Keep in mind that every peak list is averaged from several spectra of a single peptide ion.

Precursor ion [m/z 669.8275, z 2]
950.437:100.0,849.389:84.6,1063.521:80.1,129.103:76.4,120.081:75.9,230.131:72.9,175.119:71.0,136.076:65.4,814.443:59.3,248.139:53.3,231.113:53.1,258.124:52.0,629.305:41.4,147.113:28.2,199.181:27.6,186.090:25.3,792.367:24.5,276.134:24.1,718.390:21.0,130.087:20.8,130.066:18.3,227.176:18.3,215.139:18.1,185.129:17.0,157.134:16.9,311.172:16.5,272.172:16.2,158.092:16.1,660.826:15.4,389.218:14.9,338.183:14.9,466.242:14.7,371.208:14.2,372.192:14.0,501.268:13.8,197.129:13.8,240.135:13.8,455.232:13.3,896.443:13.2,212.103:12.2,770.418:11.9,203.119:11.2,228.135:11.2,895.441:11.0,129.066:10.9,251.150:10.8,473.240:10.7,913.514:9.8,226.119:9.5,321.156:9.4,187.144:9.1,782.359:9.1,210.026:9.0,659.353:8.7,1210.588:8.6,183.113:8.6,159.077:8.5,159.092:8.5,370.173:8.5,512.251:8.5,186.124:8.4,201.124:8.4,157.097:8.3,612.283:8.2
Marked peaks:
- 120.081: immonium F
- 136.076: immonium Y
- 158.092: y1-NH3
- 159.077: int(TG)
- 175.119: y1
- 187.144: int(LT-CO)
- 197.129: int(LT-H2O)
- 215.139: int(LT)
- 248.139: a2
- 258.124: b2-H2O
- 276.134: b2
- 321.156: y2-NH3
- 338.183: y2
- 371.208: b3-H2O
- 372.192: b3-NH3
- 389.218: b3
- 466.242: y3
- 473.240: b4-NH3
- 612.283: y4-NH3
- 629.305: y4
- 660.826: p-H2O++
- 792.367: y5
- 849.389: y6
- 950.437: y7
- 1063.521: y8
- 1210.588: y9
Interpretation: QFLTGYYQYR, probability 0.99
Elemental formula: C64H87N15O17
Monoisotopic mass: 1337.6404 Da
Share of listed intensity explained: 54%
Cleavages seen: 9 of 9
From protein: Phosphoethanolamine transferase EptC (eptC, P0CB39)
Protein positions: 197-206
Protein's organism: Escherichia coli

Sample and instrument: The sample was taken from Escherichia coli. Fragmentation method: HCD.